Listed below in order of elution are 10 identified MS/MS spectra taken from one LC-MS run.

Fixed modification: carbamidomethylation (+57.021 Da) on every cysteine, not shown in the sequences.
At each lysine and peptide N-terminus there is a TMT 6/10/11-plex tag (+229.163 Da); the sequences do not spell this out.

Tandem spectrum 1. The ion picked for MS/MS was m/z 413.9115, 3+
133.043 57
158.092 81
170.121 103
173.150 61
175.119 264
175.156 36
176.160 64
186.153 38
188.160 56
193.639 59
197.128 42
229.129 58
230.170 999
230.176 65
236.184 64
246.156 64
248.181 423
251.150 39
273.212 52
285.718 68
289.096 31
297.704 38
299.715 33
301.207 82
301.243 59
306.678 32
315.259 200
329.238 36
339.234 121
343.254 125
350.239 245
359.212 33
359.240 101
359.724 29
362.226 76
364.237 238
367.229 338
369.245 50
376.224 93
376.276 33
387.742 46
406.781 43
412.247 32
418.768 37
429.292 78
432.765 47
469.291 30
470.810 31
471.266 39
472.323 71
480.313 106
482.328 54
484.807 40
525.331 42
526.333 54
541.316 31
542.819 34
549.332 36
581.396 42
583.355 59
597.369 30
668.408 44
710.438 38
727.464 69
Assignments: y1+ +R (175.119), y2+ +A (246.156), y3+ +L (359.240), y4+ +L (472.323), b1+ +H (367.229), b2+ +L (480.313), y1-NH3+ (158.092), y2-NH3+ (229.129), y5-NH3+ (583.355), a1+ (339.234), Imm-C(cam) (133.043), whole tag (230.170)
Proposed peptides:
* HLCQLLAR (90%)
Molecular formula: C51[13C]4H95N16[15N]O13S | Mass error: +0.5 ppm | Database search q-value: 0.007 | Observed mass: 1238.713 Da

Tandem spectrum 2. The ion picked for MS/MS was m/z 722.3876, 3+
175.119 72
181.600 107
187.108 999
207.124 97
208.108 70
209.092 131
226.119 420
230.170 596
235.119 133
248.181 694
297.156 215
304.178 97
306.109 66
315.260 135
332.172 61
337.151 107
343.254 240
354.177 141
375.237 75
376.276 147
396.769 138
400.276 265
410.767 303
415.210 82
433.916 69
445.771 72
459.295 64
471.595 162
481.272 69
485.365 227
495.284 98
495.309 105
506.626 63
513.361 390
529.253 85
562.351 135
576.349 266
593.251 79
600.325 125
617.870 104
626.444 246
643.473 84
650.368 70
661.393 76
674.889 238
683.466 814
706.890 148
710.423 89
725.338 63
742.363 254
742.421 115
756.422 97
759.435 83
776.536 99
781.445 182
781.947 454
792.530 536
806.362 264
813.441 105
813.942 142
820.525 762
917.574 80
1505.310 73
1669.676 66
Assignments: y2+ +PA (187.108), b1+ +I (343.254), b2+ +G (400.276), b3+ +L (513.361), b4+ +L (626.444), b5+ +G (683.466), b6+ +H (820.525), b6++ (410.767), b7+ +P (917.574), b7++ (459.295), b9++ +PH (576.349), b11++ +M[Oxidation]N (706.890), b12++ +V (756.422), b13++ +N (813.441), y3-H2O+ (297.156), a1+ (315.260), a3+ (485.365), a6+ (792.530), HP-CO internal (207.124), PQ internal (226.119), HP internal (235.119), HPP internal (332.172), PQQ internal (354.177), PPHM[Oxidation]N internal (593.251), whole tag (230.170), b13++ isotope (813.942)
Proposed peptides:
* IGLLGHPPHM[Oxidation]NVNPQQPA (99%)
Molecular formula: C93[13C]4H154N27[15N]O26S | Mass error: -0.2 ppm | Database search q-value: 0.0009 | Protein match: Inositol 1,4,5-trisphosphate-gated calcium channel ITPR1 (Itpr1, P29994) | Protein positions: 2733-2750 | Observed mass: 2164.141 Da

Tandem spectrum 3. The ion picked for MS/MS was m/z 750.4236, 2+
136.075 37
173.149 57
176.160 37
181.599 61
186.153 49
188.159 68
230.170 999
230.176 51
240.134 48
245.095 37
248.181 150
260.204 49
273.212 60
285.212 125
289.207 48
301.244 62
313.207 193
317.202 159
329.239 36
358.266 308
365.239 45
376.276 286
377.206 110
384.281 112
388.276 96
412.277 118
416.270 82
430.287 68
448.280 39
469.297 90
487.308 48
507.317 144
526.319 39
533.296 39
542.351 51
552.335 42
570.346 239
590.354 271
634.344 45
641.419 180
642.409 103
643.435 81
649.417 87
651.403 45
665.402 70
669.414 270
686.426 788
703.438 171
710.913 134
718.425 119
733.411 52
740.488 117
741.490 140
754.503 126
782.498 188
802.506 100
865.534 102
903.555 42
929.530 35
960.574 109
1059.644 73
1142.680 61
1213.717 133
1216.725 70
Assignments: y1+ +K (376.276), y2+ +M (507.317), b1+ +M[Oxidation] (377.206), b3+ +VG (533.296), b4+ +T (634.344), b5+ +V (733.411), y1-H2O+ (358.266), y3-CH4SO+ (590.354), y4-CH4SO+ (703.438), y5-CH4SO+ (802.506), y6-CH4SO+ (903.555), y7-CH4SO+ (960.574), y8-CH4SO+ (1059.644), b2-CH4SO+ (412.277), b3-CH4SO+ (469.297), b4-CH4SO+ (570.346), b5-CH4SO+ (669.414), b6-CH4SO+ (782.498), b7-CH4SO+ (929.530), a2+ (448.280), precursor-CH4SO++ (718.425), whole tag (230.170)
Proposed peptides:
* M[Oxidation]VGTVIM[Oxidation]MK (90%)
Molecular formula: C59[13C]8H120N12[15N]2O17S3 | Mass error: -0.0 ppm | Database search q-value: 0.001 | Protein match: Visinin-like protein 1 (Vsnl1, P62762) | Protein positions: 131-139 | Observed mass: 1498.833 Da

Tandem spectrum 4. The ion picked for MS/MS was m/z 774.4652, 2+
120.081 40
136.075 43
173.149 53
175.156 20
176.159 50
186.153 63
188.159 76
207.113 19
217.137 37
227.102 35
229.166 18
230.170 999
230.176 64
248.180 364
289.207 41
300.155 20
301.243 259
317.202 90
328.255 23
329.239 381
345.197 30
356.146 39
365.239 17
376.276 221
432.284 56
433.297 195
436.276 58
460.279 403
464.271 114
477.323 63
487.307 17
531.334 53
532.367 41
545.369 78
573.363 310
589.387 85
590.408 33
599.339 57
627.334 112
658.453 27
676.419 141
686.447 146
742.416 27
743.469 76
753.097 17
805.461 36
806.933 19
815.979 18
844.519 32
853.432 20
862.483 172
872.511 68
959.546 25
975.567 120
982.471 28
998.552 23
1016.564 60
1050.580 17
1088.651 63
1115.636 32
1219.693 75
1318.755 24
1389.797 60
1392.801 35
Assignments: y1+ +K (376.276), y2+ +G (433.297), y3+ +V (532.367), y4+ +G (589.387), y5+ +S (676.419), y6+ +E (805.461), y7+ +G (862.483), y8+ +L (975.567), y9+ +L (1088.651), y10+ +M (1219.693), b1+ +V (329.239), b2+ +M (460.279), b3+ +L (573.363), b4+ +L (686.447), b5+ +G (743.469), b6+ +E (872.511), b7+ +S (959.546), b8+ +G (1016.564), b9+ +V (1115.636), b8-H2O+ (998.552), a1+ (301.243), a2+ (432.284), a3+ (545.369), a4+ (658.453), a6+ (844.519), LGE internal (300.155), whole tag (230.170)
Proposed peptides:
* VMLLGESGVGK (99%)
Molecular formula: C63[13C]8H124N14[15N]2O19S | Mass error: +0.0 ppm | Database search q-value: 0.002 | Protein match: GTP-binding protein REM 2 (Rem2, Q9WTY2) | Protein positions: 118-128 | Observed mass: 1546.916 Da

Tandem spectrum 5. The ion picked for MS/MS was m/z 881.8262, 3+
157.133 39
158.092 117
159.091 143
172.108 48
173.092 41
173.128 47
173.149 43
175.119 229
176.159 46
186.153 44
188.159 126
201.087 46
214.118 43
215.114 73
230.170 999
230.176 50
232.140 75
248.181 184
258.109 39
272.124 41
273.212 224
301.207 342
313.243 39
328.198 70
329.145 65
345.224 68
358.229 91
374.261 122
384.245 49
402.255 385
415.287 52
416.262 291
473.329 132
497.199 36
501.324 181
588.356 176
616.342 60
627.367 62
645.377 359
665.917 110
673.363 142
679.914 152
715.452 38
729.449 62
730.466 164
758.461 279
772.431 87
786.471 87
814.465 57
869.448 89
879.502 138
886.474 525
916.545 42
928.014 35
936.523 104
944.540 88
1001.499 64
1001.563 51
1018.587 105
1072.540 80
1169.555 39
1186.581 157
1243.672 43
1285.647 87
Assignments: y1+ +R (175.119), y2+ +G (232.140), y3+ +L (345.224), y4+ +A (416.262), y6+ +AE (616.342), y7+ +G (673.363), y8+ +V (772.431), y9+ +N (886.474), y10+ +D (1001.499), y11+ +A (1072.540), y12+ +N (1186.581), y13+ +V (1285.647), b1+ +A (301.207), b2+ +T (402.255), b3+ +V (501.324), b4+ +S (588.356), b5+ +G (645.377), b6+ +L (758.461), b7+ +W (944.540), b8+ +G (1001.563), b9++ +K (679.914), b10++ +V (729.449), b11++ +N (786.471), b13++ +AD (879.502), b14++ +N (936.523), y1-NH3+ (158.092), y2-NH3+ (215.114), y3-NH3+ (328.198), y9-NH3+ (869.448), y12-NH3+ (1169.555), b2-H2O+ (384.245), b5-H2O+ (627.367), b14-NH3++ (928.014), a1+ (273.212), a2+ (374.261), a3+ (473.329), a6+ (730.466), a7+ (916.545), AE-CO internal (173.092), AE internal (201.087), VN internal (214.118), GAE internal (258.109), AEA internal (272.124), DNV internal (329.145), GK internal (415.287), Imm-W (159.091), whole tag (230.170)
Proposed peptides:
* ATVSGLWGKVNADNVGAEALGR (99%)
Molecular formula: C110[13C]8H193N31[15N]2O35 | Mass error: +0.8 ppm | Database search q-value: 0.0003 | Protein match: Hemoglobin subunit beta-2 (P11517) | Protein positions: 10-31 | Observed mass: 2642.457 Da

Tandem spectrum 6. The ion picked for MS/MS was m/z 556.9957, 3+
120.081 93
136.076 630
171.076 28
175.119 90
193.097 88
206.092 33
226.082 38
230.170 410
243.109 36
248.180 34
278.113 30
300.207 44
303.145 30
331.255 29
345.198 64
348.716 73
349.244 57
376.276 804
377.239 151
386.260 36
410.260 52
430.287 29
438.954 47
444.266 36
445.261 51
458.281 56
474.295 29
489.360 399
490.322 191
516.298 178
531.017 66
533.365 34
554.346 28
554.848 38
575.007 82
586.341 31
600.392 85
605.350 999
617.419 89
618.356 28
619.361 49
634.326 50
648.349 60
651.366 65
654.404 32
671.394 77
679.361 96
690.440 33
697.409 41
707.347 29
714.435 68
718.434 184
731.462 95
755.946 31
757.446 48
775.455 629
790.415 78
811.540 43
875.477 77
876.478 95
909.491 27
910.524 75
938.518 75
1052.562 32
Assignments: y1+ +K (376.276), y2+ +L (489.360), y3+ +Q (617.419), y4+ +N (731.462), b1+ +F (377.239), b2+ +L (490.322), b3+ +D (605.350), b4+ +I (718.434), b5+ +G (775.455), b6+ +Y (938.518), b7+ +N (1052.562), y3-NH3+ (600.392), y4-NH3+ (714.435), b5-H2O+ (757.446), a1+ (349.244), a4+ (690.440), a6+ (910.524), NQ internal (243.109), YN internal (278.113), Imm-F (120.081), Imm-Y (136.076), whole tag (230.170)
Proposed peptides:
* FLDIGYNQLK (99%)
Molecular formula: C73[13C]8H127N15[15N]2O20 | Mass error: +0.0 ppm | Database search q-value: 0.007 | Protein match: Leucine-rich repeat transmembrane neuronal protein 1 (Lrrtm1, D4A6D8) | Protein positions: 189-198 | Observed mass: 1667.965 Da

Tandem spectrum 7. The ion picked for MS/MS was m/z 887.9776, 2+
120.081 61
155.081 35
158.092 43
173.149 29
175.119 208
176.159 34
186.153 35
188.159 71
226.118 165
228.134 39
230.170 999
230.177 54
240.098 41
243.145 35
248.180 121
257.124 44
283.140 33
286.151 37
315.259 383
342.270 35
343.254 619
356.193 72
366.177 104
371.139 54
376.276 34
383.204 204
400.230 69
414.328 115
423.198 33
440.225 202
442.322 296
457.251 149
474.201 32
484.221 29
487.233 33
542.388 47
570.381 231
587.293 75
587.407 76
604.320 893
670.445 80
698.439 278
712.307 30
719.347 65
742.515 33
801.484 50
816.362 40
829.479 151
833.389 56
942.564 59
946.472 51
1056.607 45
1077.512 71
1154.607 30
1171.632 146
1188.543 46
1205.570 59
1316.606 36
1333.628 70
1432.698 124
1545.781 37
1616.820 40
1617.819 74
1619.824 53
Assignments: y1+ +R (175.119), y3+ +PQ (400.230), y4+ +G (457.251), y5+ +F (604.320), y6+ +D (719.347), y7+ +N (833.389), y8+ +L (946.472), y9+ +M (1077.512), y10+ +Q (1205.570), y11+ +Q (1333.628), y12+ +V (1432.698), b1+ +L (343.254), b2+ +V (442.322), b3+ +Q (570.381), b4+ +Q (698.439), b5+ +M (829.479), b6+ +L (942.564), b7+ +N (1056.607), b8+ +D (1171.632), y1-NH3+ (158.092), y2-NH3+ (286.151), y3-NH3+ (383.204), y4-NH3+ (440.225), y5-NH3+ (587.293), y7-NH3+ (816.362), y10-NH3+ (1188.543), y11-NH3+ (1316.606), b8-NH3+ (1154.607), a1+ (315.259), a2+ (414.328), a3+ (542.388), a4+ (670.445), a5+ (801.484), GP internal (155.081), PQ internal (226.118), VQ internal (228.134), QQ internal (257.124), GPQ internal (283.140), VQQ internal (356.193), MLND internal (474.201), VQQM internal (487.233), Imm-F (120.081), whole tag (230.170)
Proposed peptides:
* LVQQMLNDFGPQR (99%)
Molecular formula: C75[13C]4H128N21[15N]O22S | Mass error: +0.4 ppm | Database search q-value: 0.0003 | Protein match: Uroporphyrinogen decarboxylase (Urod, P32362) | Protein positions: 317-329 | Observed mass: 1773.941 Da

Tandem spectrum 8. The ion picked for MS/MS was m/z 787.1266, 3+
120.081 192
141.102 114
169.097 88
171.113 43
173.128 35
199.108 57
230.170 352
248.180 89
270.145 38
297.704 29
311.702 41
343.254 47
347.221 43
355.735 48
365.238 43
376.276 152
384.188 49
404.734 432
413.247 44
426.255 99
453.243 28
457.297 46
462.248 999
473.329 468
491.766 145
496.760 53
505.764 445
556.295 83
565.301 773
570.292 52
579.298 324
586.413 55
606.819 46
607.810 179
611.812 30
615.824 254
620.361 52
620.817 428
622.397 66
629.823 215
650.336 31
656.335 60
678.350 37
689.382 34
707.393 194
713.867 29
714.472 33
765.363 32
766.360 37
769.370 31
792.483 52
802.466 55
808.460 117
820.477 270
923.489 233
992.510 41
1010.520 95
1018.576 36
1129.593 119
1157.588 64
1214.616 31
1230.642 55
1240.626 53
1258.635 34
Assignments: y1+ +K (376.276), y2+ +P (473.329), y3+ +L (586.413), y4+ +Q (714.472), b1+ +L (343.254), b2+ +N (457.297), b3+ +Y (620.361), b4+ +S (707.393), b5+ +L (820.477), b7+ +PT (1018.576), b4-H2O+ (689.382), b5-H2O+ (802.466), a5+ (792.483), whole tag (230.170)
Proposed peptides:
* LNYSLPTGQSIEIQLPK (99%)
Molecular formula: C102[13C]8H181N23[15N]2O31 | Mass error: +0.6 ppm | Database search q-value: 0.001 | Observed mass: 2358.358 Da

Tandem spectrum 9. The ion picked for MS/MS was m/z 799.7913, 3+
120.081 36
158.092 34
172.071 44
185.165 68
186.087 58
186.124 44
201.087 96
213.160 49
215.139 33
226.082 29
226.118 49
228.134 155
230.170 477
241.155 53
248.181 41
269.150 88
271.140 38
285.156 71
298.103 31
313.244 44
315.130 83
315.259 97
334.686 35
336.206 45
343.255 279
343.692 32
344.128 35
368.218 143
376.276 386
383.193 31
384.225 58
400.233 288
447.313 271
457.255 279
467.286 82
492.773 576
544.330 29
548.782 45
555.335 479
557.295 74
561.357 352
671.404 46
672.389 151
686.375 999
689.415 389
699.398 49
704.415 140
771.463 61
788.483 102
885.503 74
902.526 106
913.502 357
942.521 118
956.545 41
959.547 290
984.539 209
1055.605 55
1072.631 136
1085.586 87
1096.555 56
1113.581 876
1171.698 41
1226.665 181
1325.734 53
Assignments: y1+ +K (376.276), y2+ +A (447.313), y3+ +N (561.357), y4+ +Q (689.415), y5+ +V (788.483), y6+ +N (902.526), y7+ +G (959.547), y8+ +L (1072.631), y9+ +V (1171.698), b1+ +L (343.255), b3+ +PD (555.335), b4+ +M (686.375), b6+ +LN (913.502), b7+ +A (984.539), b8+ +E (1113.581), b9+ +I (1226.665), b10+ +V (1325.734), y3-NH3+ (544.330), y4-H2O+ (671.404), y4-NH3+ (672.389), y5-NH3+ (771.463), y6-NH3+ (885.503), y7-NH3+ (942.521), y8-NH3+ (1055.605), b8-NH3+ (1096.555), a1+ (315.259), a7+ (956.545), a8+ (1085.586), NA-CO internal (158.092), GN internal (172.071), IV-CO internal (185.165), NA internal (186.087), AE internal (201.087), IV internal (213.160), LN internal (228.134), GNV internal (271.140), LGN internal (285.156), NAE internal (315.130), PDM internal (344.128), VLGN internal (384.225), whole tag (230.170)
Proposed peptides:
* LPDMLNAEIVLGNVQNAK (99%)
Molecular formula: C100[13C]8H183N25[15N]2O31S | Mass error: +0.7 ppm | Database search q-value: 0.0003 | Observed mass: 2396.352 Da

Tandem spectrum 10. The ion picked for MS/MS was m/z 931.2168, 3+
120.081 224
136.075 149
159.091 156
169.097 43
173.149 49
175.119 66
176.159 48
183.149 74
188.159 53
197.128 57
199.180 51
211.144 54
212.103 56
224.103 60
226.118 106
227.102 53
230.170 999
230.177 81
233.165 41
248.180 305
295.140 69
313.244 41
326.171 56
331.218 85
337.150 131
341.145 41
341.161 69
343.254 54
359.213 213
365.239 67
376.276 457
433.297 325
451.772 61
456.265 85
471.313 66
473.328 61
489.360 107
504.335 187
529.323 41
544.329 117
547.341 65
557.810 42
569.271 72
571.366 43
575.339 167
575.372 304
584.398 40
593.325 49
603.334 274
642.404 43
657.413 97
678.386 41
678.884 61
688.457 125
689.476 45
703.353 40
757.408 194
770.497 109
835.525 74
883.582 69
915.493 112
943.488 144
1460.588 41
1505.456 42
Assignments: y1+ +K (376.276), y2+ +L (489.360), y4+ +TV (689.476), b3+ +SIN (544.329), b4+ +I (657.413), b5+ +L (770.497), b6+ +I (883.582), whole tag (230.170)
Proposed peptides:
* SINILILEAIENHNLADTVLK (90%)
Molecular formula: C120[13C]8H217N29[15N]2O37 | Mass error: +0.9 ppm | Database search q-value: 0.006 | Observed mass: 2790.629 Da

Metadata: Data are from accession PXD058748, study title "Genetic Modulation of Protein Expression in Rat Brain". The sample is from Rattus norvegicus. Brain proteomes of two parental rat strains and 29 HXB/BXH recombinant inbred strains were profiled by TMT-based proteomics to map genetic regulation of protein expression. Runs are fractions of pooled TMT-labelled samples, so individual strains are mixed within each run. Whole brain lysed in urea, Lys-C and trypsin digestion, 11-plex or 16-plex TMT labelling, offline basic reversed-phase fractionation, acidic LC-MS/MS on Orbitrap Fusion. The proteins were cleaved with trypsin. MS2 spectra: HCD, acquired on Orbitrap Fusion.